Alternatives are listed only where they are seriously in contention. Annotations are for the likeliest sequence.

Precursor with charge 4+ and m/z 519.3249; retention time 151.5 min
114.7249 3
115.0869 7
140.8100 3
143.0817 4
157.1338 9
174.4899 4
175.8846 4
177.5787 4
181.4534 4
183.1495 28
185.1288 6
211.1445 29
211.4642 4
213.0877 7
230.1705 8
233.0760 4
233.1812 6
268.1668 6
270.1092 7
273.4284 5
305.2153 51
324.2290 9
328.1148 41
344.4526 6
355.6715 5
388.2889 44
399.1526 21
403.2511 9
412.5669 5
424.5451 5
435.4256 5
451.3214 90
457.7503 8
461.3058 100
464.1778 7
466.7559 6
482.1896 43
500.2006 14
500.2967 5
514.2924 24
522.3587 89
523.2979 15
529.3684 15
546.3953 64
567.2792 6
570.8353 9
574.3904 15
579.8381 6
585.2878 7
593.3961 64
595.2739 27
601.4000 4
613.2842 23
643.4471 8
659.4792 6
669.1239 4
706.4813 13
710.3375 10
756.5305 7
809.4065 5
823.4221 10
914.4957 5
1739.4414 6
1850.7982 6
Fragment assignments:
451.3214 y1
522.3587 y2
593.3961 y3
706.4813 y4
601.4000 y9++
546.3953 b2
643.4471 b3
523.2979 b7++
579.8381 b8++
529.3684 b2-NH3
514.2924 b7-H2O++
570.8353 b8-H2O++
324.2290 internal IPL
328.1148 internal PDD
399.1526 internal PDDA
500.2006 internal PDDAT
613.2842 internal PDDATI
305.2153 cleaved tag
Proposed sequence: LK[TMTpro]PDDATIPLLAAK[TMTpro] 99%
PTMs: a TMTpro tag on K2 and a TMTpro tag on K14
Elemental formula: C83[13C]14H166N18[15N]4O26
Calculated monoisotopic mass: 2073.2695 Da
Explained intensity: 52%
Bonds covered: 9 of 13
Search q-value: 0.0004
Protein: Tetratricopeptide repeat protein 7B (Ttc7b, E9Q6P5)
Residues: 426-439
Precursor neutral mass: 2073.270 Da
Stretches of unproven order: L1-K2, A6-T7, P9-L10

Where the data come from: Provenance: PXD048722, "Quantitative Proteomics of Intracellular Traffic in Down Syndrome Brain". The sample under study is from Mus musculus. The sample: strain: Ts65Dn x B6C3F1 offspring; material: cerebral cortex synaptic fraction; extract: Triton-insoluble synaptic fraction. The enzyme used for digestion was trypsin. Data were collected on Orbitrap Fusion.